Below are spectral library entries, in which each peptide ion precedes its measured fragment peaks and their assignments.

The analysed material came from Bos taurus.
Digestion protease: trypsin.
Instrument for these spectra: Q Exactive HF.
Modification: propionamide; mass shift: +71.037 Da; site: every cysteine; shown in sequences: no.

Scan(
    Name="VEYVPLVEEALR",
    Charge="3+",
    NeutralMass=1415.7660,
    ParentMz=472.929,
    ms2={102.055: (19, "immonium E"), 110.071: 8, 116.400: 7, 120.081: 88, 129.102: 20, 130.087: 11, 136.076: (31, "immonium Y"), 147.113: 23, 157.097: 39, 167.081: 13, 172.072: 8, 175.119: (46, "y1"), 177.045: 8, 183.150: 15, 185.092: 27, 187.110: 9, 197.128: 8, 199.180: 12, 201.123: (19, "a2"), 211.144: 13, 212.974: 28, 229.118: (18, "b2"), 231.113: 11, 249.123: 28, 288.204: (11, "y2"), 294.180: 11, 303.560: 11, 310.215: (9, "internal VPL"), 314.149: 10, 326.172: 12, 332.158: 9, 351.694: 18, 359.240: (19, "y3"), 387.271: 17, 392.182: (20, "b3"), 463.253: (11, "a4"), 488.281: (29, "y4"), 489.234: (9, "internal EYVP"), 491.248: (22, "b4"), 492.242: 10, 502.297: 20, 582.339: 10, 588.306: (15, "b5"), 599.318: (12, "y5-H2O"), 602.316: 9, 615.380: 24, 617.323: (70, "y5"), 634.344: 10, 667.344: 20, 702.381: 11, 716.392: (29, "y6"), 762.449: 56, 831.459: 14, 849.478: 100}
)
Reliability: high, 99%